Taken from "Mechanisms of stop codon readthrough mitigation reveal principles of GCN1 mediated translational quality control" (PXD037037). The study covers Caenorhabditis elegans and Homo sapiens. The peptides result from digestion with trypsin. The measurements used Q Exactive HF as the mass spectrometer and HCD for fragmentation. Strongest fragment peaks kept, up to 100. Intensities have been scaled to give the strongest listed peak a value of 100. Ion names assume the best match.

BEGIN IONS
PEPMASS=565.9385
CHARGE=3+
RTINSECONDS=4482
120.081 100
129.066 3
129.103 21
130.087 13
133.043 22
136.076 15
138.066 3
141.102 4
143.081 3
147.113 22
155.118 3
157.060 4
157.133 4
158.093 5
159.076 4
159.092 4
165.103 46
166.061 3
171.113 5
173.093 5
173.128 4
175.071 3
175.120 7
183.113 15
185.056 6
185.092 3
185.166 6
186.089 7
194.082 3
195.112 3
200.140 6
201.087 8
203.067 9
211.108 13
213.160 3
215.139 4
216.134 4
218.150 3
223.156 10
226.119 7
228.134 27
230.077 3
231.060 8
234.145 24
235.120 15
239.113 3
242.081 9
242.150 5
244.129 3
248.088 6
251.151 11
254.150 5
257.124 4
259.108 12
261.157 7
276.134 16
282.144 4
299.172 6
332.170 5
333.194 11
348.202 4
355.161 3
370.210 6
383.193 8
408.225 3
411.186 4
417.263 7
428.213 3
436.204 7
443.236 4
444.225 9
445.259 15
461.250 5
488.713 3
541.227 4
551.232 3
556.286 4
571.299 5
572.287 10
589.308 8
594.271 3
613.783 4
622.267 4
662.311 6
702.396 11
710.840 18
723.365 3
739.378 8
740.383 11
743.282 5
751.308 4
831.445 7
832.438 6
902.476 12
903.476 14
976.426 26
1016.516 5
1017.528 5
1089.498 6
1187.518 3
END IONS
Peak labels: 147.113 = y1 +K | 234.145 = y2 +S | 436.204 = y4 +SD | 551.232 = y5 +D | 622.267 = y6 +A | 751.308 = y7 +E | 976.426 = y9 +PQ | 488.713 = y9++ | 1089.498 = y10 +L | 613.783 = y11++ +H | 662.311 = y12++ +P | 710.840 = y13++ +P | 276.134 = b2 +FQ | 129.103 = y1-H2O | 130.087 = y1-NH3 | 216.134 = y2-H2O | 259.108 = b2-NH3 | 332.170 = internal PPH | 348.202 = internal PHL | 355.161 = internal PQE | 445.259 = internal PPHL | 541.227 = internal PQEAD | 120.081 = immonium F
Matches:
1. FQPPHLPQEADSDSK (confident)
Chemical formula: C74H110N20O26
Theoretical neutral mass: 1694.7900 Da
Cleavages seen: 11 of 14
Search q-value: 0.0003
Observed mass: 1694.794 Da